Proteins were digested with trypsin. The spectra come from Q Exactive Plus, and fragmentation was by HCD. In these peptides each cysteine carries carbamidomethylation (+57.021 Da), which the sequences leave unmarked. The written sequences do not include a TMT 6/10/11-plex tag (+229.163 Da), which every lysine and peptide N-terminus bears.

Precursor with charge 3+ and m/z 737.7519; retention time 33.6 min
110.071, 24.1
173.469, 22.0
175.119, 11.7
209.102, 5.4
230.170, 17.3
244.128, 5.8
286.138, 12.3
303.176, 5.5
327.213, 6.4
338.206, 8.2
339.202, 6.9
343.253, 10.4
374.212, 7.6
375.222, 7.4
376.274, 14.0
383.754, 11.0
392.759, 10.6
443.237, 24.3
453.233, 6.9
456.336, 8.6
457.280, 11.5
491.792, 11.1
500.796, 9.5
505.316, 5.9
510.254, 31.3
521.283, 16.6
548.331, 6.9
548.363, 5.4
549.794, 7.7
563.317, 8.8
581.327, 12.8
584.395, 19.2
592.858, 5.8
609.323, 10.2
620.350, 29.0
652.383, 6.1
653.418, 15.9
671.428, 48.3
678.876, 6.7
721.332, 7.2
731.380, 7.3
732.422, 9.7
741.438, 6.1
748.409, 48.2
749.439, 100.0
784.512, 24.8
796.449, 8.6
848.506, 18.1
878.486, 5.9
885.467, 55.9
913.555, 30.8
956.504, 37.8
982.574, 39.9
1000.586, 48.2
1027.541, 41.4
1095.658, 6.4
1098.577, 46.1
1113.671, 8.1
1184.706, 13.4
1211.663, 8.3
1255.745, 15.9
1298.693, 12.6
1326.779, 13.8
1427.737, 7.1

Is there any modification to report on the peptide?
None to report.

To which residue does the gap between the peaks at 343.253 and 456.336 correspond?
The distance between the peaks is 113.083, which fits the residue mass of leucine or isoleucine (L/I), 113.084.

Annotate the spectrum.
* 110.071 = imm(H)
* 175.119 = y1
* 209.102 = internal-AH
* 230.170 = tag ion
* 303.176 = y2
* 343.253 = b1
* 374.212 = y3
* 443.237 = y7^2+
* 456.336 = b2
* 521.283 = y4
* 549.794 = y10^2+
* 584.395 = b3
* 620.350 = y5
* 653.418 = b4-H2O
* 671.428 = b4
* 731.380 = y6-NH3
* 732.422 = b12^2+
* 748.409 = y6
* 784.512 = b5
* 796.449 = b13^2+
* 885.467 = y7
* 913.555 = b6
* 956.504 = y8
* 982.574 = b7-H2O
* 1000.586 = b7
* 1027.541 = y9
* 1095.658 = b8-H2O
* 1098.577 = y10
* 1113.671 = b8
* 1184.706 = b9
* 1211.663 = y11
* 1255.745 = b10
* 1298.693 = y12
* 1326.779 = b11
* 1427.737 = y13

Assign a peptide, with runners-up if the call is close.
ILQSIESIAAAHQVFAQR - secure

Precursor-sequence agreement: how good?
The mass error is -1.6 ppm, as the calculated m/z is 737.7531.

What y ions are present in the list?
y1, y2, y3, y4, y5, y6, y7, y8, y9, y10, y11, y12 and y13.

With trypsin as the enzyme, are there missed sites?
It has none.